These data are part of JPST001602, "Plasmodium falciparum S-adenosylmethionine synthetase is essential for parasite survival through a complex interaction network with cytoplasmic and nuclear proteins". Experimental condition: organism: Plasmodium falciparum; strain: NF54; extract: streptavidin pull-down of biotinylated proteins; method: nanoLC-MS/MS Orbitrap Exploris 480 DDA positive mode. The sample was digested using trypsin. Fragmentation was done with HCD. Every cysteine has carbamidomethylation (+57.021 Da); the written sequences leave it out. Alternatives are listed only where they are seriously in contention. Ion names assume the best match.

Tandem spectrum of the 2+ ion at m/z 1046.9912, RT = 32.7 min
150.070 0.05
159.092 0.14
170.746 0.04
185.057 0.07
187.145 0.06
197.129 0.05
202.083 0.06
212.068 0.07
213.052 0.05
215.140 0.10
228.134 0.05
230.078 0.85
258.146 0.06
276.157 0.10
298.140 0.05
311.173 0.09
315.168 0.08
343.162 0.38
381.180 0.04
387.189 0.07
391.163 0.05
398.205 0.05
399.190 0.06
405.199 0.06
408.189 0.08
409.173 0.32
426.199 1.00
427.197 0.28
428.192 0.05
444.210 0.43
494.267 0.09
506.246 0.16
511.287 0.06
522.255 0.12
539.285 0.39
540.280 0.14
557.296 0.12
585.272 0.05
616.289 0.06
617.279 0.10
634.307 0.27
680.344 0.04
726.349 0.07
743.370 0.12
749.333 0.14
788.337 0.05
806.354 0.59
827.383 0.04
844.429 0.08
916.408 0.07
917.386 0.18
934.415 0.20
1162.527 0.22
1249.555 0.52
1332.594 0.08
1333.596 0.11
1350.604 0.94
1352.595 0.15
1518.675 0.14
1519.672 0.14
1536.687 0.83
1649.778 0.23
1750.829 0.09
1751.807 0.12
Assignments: 159.092 is W immonium, 187.145 is int LT-CO, 197.129 is int LT-H2O, 202.083 is a2, 212.068 is b2-H2O, 213.052 is b2-NH3, 215.140 is int LT, 228.134 is int NL, 230.078 is b2, 258.146 is y2-H2O, 276.157 is y2, 315.168 is a3, 343.162 is b3, 387.189 is y3-H2O, 405.199 is y3, 426.199 is b4-H2O, 444.210 is b4, 506.246 is y4, 539.285 is b5-H2O, 557.296 is b5, 616.289 is y5-H2O, 617.279 is y5-NH3, 634.307 is y5, 726.349 is b6-NH3, 743.370 is b6, 749.333 is y6, 788.337 is y7-H2O, 806.354 is y7, 844.429 is b7, 916.408 is y8-H2O, 917.386 is y8-NH3, 934.415 is y8, 1162.527 is y10, 1249.555 is y11, 1332.594 is y12-H2O, 1333.596 is y12-H2O M+1, 1350.604 is y12, 1518.675 is y13-H2O, 1519.672 is y13-NH3, 1536.687 is y13, 1649.778 is y14, 1750.829 is y15
Best candidate: DNLTLWTSDLQGDQTEEK (prob. 0.99)
Modifications: none
Theoretical neutral mass: 2091.9597 Da
Precursor mass error: +3.9 ppm
Explained intensity: 82%
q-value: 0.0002
Neutral mass: 2091.968 Da